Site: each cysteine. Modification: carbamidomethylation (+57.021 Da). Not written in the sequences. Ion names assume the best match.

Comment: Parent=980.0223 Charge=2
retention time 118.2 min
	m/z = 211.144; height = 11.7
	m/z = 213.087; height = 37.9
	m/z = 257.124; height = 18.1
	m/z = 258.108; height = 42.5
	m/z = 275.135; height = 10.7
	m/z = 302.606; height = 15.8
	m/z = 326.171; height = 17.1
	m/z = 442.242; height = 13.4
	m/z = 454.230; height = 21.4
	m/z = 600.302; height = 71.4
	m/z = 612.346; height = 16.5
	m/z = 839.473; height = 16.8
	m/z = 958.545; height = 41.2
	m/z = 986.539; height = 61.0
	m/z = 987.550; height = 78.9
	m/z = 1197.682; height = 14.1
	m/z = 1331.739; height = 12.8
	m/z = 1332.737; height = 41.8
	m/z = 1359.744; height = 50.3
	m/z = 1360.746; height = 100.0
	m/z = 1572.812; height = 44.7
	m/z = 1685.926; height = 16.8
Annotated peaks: 275.14 -> y2, 600.30 -> y5, 442.24 -> b4, 839.47 -> b9, 986.54 -> b10, 1359.74 -> b13, 257.12 -> y2-H2O, 258.11 -> y2-NH3, 958.55 -> a10, 326.17 -> PDL internal, 454.23 -> PDLQ internal
Ranked matches: {"ARVDALAAAFPLYPDLQQ": 0.90}
Modifications: none
Monoisotopic mass: 1958.0262 Da
Share of listed intensity explained: 48%
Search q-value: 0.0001

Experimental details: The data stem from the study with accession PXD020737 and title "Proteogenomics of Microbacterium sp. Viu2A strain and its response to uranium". This one is from Microbacterium sp. Sample details: strain: Viu2A. Digestion of the proteins employed trypsin. Spectrometer: Q Exactive HF.